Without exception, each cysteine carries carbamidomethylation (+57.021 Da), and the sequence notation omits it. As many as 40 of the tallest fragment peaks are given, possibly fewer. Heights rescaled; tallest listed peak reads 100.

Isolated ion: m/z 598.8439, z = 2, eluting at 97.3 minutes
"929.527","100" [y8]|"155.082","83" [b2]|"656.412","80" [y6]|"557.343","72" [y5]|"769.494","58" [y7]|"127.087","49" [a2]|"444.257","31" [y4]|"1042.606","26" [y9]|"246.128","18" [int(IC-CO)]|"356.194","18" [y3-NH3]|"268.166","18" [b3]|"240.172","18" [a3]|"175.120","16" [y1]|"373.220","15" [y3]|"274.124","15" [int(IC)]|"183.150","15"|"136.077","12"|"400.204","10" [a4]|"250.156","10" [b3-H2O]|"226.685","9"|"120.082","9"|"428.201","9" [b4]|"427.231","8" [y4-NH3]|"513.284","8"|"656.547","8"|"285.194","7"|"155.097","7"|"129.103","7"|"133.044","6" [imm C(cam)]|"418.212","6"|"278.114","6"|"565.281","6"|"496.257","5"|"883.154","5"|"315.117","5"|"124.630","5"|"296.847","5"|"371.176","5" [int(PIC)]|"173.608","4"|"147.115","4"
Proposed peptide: GPICLVLAPTR 0.99
Mods: only the fixed ones; Share of listed intensity explained: 83%; Measured neutral mass: 1195.673 Da; Residues whose order the peaks leave open: G1-P2, P9-T10

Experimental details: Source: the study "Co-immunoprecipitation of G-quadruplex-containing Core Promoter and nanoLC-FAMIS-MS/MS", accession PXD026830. Origin (species): Homo sapiens. The digesting enzyme was trypsin. Instrument = Orbitrap Exploris 480; fragmentation = HCD.